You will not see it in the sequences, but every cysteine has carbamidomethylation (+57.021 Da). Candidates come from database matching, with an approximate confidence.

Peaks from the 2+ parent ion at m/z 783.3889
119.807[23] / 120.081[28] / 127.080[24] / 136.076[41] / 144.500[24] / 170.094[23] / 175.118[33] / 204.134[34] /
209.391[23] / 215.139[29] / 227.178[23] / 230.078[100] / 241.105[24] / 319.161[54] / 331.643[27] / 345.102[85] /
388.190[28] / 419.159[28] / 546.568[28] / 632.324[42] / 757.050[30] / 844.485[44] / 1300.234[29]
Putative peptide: NDDYTLLVAEIDGK
Chance of being right: 0.90
Molecular formula: C68H108N16O26 | Cleavages seen: 6 of 13 | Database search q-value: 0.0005 | From protein: Glucosamine 6-phosphate N-acetyltransferase (H312_03220, A0A059EWV6) | Position in protein: 46-59 | Organism: Anncaliia algerae
Fragment assignments: [(136.076, "Y immonium"), (204.134, "y2"), (215.139, "internal TL"), (230.078, "b2"), (319.161, "y3"), (345.102, "b3"), (632.324, "y6"), (844.485, "y8")]

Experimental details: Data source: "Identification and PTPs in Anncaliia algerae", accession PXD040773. The material is from Anncaliia algerae. Spores germinated 2 h at 20 °C; polar tubes sonicated and purified by centrifugation; proteins extracted (total SDS/DTT, SDS, or sequential SDS then DTT), trypsin digested; nano-LC C18, Q Exactive HF-X, data-dependent acquisition, Mascot search. Sample conditions: material: purified polar tubes from germinated spores; extract: sequential extract: 2.5% SDS, then 2.5% SDS with 100 mM DTT. Protease: trypsin. Fragmentation technique: HCD.